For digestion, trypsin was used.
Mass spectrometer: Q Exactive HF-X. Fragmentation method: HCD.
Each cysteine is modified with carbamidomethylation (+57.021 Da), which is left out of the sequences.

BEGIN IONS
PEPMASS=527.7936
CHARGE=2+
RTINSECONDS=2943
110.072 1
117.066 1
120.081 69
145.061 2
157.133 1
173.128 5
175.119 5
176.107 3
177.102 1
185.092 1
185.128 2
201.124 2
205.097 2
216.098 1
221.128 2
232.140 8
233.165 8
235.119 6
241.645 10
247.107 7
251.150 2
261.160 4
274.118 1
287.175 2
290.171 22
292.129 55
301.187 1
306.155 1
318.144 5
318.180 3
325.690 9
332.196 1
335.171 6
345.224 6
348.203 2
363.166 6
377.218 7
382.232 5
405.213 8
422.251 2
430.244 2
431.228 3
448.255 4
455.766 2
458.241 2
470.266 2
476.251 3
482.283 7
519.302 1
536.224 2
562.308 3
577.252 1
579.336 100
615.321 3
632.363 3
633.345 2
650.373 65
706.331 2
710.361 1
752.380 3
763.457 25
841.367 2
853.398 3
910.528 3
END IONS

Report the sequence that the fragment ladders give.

The 2+ precursor at m/z 527.7936 corresponds to a neutral mass of 1053.573 Da.

In the y series, reading runs from the C-terminus and begins at water plus a proton (19.018):
y1 175.119: +156.101 = R
y2 232.140: +57.021 = G
y3 345.224: +113.084 = L/I
y4 482.283: +137.059 = H
y5 579.336: +97.053 = P
y6 650.373: +71.037 = A
y7 763.457: +113.084 = L/I
y8 910.528: +147.071 = F
Between the last y ion and the whole peptide (MH+): 144.05 = a gap consistent with G + S

Starting from a proton (1.007), the b series reads from the N-terminus:
b2 145.061: +144.054 = a gap consistent with G + S
b3 292.129: +147.068 = F
b4 405.213: +113.084 = L/I
b5 476.251: +71.038 = A
b7 710.361: +234.110 = a gap consistent with A + Y, or F + S, or H + P
Whole peptide (MH+, less water) minus the last b ion: 326.21 = an unassigned stretch

Combined: <gap 144.054>FLAPHLGR. These steps give only the mass of each gap. Each L may be isoleucine.

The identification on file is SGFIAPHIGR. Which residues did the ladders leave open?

144.054 = SG (calculated 144.053)
The peptide's calculated mass is 1053.572 Da.

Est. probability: 99%
Identified fragments: 110.072 = imm. H, 117.066 = a2, 120.081 = imm. F, 145.061 = b2, 157.133 = internal IA-CO, 175.119 = y1, 177.102 = internal GF-CO, 185.128 = internal IA, 205.097 = internal GF, 232.140 = y2, 233.165 = internal FI-CO, 235.119 = internal PH, 251.150 = internal HI, 261.160 = internal FI, 274.118 = b3-H2O, 290.171 = y5++, 292.129 = b3, 306.155 = internal APH, 318.180 = internal GFI, 325.690 = y6++, 332.196 = internal FIA, 345.224 = y3, 348.203 = internal PHI, 377.218 = a4, 382.232 = y7++, 405.213 = b4, 448.255 = a5, 455.766 = y8++, 458.241 = b5-H2O, 476.251 = b5, 482.283 = y4, 562.308 = y5-NH3, 579.336 = y5, 633.345 = y6-NH3, 650.373 = y6, 710.361 = b7, 763.457 = y7, 910.528 = y8